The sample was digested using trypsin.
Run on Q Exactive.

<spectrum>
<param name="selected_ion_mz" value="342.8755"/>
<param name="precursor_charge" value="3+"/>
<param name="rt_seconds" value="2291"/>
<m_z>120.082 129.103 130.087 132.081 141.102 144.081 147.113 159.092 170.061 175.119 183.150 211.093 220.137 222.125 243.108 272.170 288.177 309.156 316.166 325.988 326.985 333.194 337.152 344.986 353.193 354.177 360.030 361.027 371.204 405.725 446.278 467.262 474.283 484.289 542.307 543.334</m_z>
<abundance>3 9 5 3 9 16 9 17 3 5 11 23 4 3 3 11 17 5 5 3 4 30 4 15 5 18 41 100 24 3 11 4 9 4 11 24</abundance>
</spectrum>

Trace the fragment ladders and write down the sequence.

Neutral mass 1025.605 Da (precursor m/z 342.8755, 3+).

y ions read from the C-terminal end; the starting point is water plus a proton (19.018):
y1 147.113: +128.095 = K
y2 333.194: +186.081 = W
y3 446.278: +113.084 = L/I
y4 543.334: +97.056 = P
From the final y ion to the full peptide (MH+): 483.28 = residues left unassigned

b series | from N-terminus | start H+ (1.007):
b ion 371.204: +370.197 = residues left unassigned
b ion 484.289: +113.085 = L/I

These singly charged ions give only part of the sequence: {370.197}LPLWK. Read L as L or I.

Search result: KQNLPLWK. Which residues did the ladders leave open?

The gap of 370.197 is KQN, calculated 370.196.
Whole peptide: calculated 1025.602 Da, measured 1025.605.

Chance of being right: 0.99
Peak annotations: 147.113 (y1) | 333.194 (y2) | 446.278 (y3) | 543.334 (y4) | 272.170 (y4++) | 371.204 (b3) | 484.289 (b4) | 129.103 (y1-H2O) | 130.087 (y1-NH3) | 316.166 (y2-NH3) | 353.193 (b3-H2O) | 354.177 (b3-NH3) | 467.262 (b4-NH3) | 159.092 (W immonium)